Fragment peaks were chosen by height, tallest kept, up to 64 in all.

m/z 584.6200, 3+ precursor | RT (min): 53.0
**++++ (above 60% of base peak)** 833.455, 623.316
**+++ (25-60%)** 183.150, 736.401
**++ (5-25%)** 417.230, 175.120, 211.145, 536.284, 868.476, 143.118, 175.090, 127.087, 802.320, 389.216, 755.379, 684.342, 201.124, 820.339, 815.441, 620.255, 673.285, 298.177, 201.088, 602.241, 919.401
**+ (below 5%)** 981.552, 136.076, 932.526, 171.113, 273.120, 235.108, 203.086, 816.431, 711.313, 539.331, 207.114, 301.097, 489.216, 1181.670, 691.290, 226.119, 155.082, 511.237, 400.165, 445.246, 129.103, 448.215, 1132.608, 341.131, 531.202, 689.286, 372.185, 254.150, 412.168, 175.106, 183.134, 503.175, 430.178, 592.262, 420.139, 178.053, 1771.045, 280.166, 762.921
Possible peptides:
#1 AMGC[Carbamidomethyl]TVAEVPISFVDR, 0.99
PTMs: carbamidomethylation on C4
Theoretical neutral mass: 1750.8382 Da
Explained intensity: 81%
Bonds covered: 11 of 15
Organism: Gibberella zeae
Residues the ladder does not order: A1-M2, G3-C4, T5-V6, V14-D15
Annotation: 833.46 is y7; 623.32 is y5; 183.15 is internal-PI-CO; 736.40 is y6; 417.23 is y7²⁺; 175.12 is y1; 211.15 is internal-PI; 536.28 is y4; 143.12 is internal-VA-CO; 175.09 is a2; 802.32 is b8-H2O; 389.22 is y3; 201.12 is internal-TV; 820.34 is b8; 815.44 is y7-H2O; 620.26 is b6; 673.29 is b7-H2O; 298.18 is internal-PIS; 201.09 is internal-AE; 602.24 is b6-H2O; 919.40 is b9; 932.53 is y8; 171.11 is internal-VA; 273.12 is y2-NH3; 235.11 is internal-SF; 203.09 is b2; 816.43 is y7-NH3; 207.11 is internal-SF-CO; 691.29 is b7; 445.25 is internal-PISF; 1132.61 is y10; 372.19 is y3-NH3; 503.18 is b5-H2O; 592.26 is a6; 420.14 is b4; 280.17 is internal-PIS-H2O

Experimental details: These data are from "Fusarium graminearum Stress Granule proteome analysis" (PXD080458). The biological source of the sample is Fusarium graminearum. The proteins underwent trypsin digestion. Acquired on Q Exactive.